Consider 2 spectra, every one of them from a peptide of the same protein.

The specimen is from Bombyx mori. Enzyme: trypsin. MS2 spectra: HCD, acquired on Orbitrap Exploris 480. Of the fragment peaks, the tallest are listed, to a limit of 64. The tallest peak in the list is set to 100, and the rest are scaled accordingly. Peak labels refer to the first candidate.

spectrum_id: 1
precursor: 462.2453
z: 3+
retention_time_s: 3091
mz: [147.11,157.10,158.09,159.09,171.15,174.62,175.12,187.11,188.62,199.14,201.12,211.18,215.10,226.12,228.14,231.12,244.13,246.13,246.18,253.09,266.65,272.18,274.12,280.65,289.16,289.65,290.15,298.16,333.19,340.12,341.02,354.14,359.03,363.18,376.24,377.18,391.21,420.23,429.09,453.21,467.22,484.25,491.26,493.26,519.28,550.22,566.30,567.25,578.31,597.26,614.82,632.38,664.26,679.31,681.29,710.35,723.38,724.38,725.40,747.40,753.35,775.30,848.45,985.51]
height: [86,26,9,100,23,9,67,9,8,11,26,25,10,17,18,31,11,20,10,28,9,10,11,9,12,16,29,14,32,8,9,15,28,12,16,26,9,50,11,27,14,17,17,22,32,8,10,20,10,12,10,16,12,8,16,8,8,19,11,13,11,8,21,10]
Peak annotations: {"147.11": "y1", "157.10": "b2", "159.09": "W immonium", "244.13": "a3", "333.19": "y2", "354.14": "internal HTD", "377.18": "b7^2", "420.23": "y3", "467.22": "internal HTDL", "484.25": "y8-H2O^2", "493.26": "y8^2", "614.82": "y10^2", "632.38": "y5", "747.40": "y6", "753.35": "b7", "848.45": "y7", "985.51": "y8"}
Candidate: GVDKHTDLVSWK - 0.99

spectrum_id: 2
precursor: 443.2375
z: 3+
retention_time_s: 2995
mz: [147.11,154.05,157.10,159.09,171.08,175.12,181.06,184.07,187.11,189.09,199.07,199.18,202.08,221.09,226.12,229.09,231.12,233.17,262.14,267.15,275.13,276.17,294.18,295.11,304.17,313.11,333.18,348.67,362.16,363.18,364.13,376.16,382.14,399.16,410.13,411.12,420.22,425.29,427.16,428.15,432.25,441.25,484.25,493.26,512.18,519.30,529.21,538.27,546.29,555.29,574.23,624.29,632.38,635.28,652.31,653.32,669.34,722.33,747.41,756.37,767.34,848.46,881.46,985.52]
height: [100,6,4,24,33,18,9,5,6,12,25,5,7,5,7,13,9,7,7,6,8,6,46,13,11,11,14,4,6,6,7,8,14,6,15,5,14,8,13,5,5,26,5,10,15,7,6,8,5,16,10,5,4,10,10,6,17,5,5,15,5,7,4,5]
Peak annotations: {"147.11": "y1", "159.09": "W immonium", "187.11": "a2", "348.67": "b6^2", "420.22": "y3", "484.25": "y8-H2O^2", "493.26": "y8^2", "519.30": "y4", "632.38": "y5", "747.41": "y6", "848.46": "y7", "985.52": "y8"}
Candidate: VDKHTDLVSWK - 0.99

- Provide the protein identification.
  Low molecular mass lipoprotein PBMHP-12 (P09335).

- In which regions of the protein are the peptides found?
  GVDKHTDLVSWK (142-153), VDKHTDLVSWK (143-153).

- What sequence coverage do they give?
  The covered part amounts to 12 of 264 residues (5%).